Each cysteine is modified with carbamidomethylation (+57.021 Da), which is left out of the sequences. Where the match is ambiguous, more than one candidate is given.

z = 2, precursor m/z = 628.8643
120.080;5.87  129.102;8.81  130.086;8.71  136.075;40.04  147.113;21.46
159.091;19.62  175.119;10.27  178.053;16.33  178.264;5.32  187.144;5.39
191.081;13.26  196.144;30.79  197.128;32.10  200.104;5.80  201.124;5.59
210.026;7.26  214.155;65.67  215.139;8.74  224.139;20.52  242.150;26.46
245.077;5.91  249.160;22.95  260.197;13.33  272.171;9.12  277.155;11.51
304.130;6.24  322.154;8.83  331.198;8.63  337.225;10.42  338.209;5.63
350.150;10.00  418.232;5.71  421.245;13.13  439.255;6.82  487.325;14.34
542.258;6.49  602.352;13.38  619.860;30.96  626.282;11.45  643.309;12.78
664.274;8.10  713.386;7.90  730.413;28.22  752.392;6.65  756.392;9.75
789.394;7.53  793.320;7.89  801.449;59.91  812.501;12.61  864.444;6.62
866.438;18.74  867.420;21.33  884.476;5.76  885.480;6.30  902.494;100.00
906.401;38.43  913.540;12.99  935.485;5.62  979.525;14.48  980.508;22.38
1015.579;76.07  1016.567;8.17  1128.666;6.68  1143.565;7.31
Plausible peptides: {"QIITAQDNIIK": "99%"}
Molecular formula: C55H97N15O18
Calculated mass: 1255.7136 Da
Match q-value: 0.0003
Organism: Mus musculus
Fragment matches:
120.080;5.87 [?]  129.102;8.81 [y1-18]  130.086;8.71 [y1-17]  136.075;40.04 [?]  147.113;21.46 [y1]
159.091;19.62 [?]  175.119;10.27 [?]  178.053;16.33 [?]  178.264;5.32 [?]  187.144;5.39 [internal IT-28]
191.081;13.26 [?]  196.144;30.79 [?]  197.128;32.10 [internal IT-18]  200.104;5.80 [internal AQ]  201.124;5.59 [?]
210.026;7.26 [?]  214.155;65.67 [a2]  215.139;8.74 [internal IT]  224.139;20.52 [b2-18]  242.150;26.46 [b2]
245.077;5.91 [?]  249.160;22.95 [?]  260.197;13.33 [y2]  272.171;9.12 [?]  277.155;11.51 [?]
304.130;6.24 [?]  322.154;8.83 [?]  331.198;8.63 [?]  337.225;10.42 [b3-18]  338.209;5.63 [b3-17]
350.150;10.00 [?]  418.232;5.71 [?]  421.245;13.13 [?]  439.255;6.82 [b4-17]  487.325;14.34 [y4]
542.258;6.49 [?]  602.352;13.38 [y5]  619.860;30.96 [precursor-18^2]  626.282;11.45 [?]  643.309;12.78 [?]
664.274;8.10 [?]  713.386;7.90 [y6-17]  730.413;28.22 [y6]  752.392;6.65 [b7-18]  756.392;9.75 [?]
789.394;7.53 [?]  793.320;7.89 [?]  801.449;59.91 [y7]  812.501;12.61 [?]  864.444;6.62 [?]
866.438;18.74 [b8-18]  867.420;21.33 [b8-17]  884.476;5.76 [y8-18]  885.480;6.30 [y8-18 iso1]  902.494;100.00 [y8]
906.401;38.43 [?]  913.540;12.99 [?]  935.485;5.62 [?]  979.525;14.48 [b9-18]  980.508;22.38 [b9-17]
1015.579;76.07 [y9]  1016.567;8.17 [?]  1128.666;6.68 [y10]  1143.565;7.31 [?]

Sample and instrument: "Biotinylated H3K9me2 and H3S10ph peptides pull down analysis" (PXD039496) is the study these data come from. Species sampled: Mus musculus. Mouse spermatogonial stem cells were differentiated in vitro for 48 h by co-culture with testicular somatic cells, and lysates were used for pull-down with biotinylated histone H3 peptides. Unmodified H3, H3K9me2 and H3S10ph peptide baits (three replicates each) were compared to identify modification-specific binding proteins. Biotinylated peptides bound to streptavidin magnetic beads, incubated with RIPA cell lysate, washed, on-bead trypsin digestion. Experimental condition: strain: EGFP-SSC cell line; material: spermatogonial stem cell lysate; treatment: H3S10ph peptide bait; time: 48 h differentiation co-culture; extract: biotin-streptavidin peptide pull-down, on-bead digest. Protein digestion was performed with trypsin. Source instrument: Orbitrap Fusion Lumos. Peaks come from MaxQuant's processed lists, in which most multiply charged fragments are given as 1+.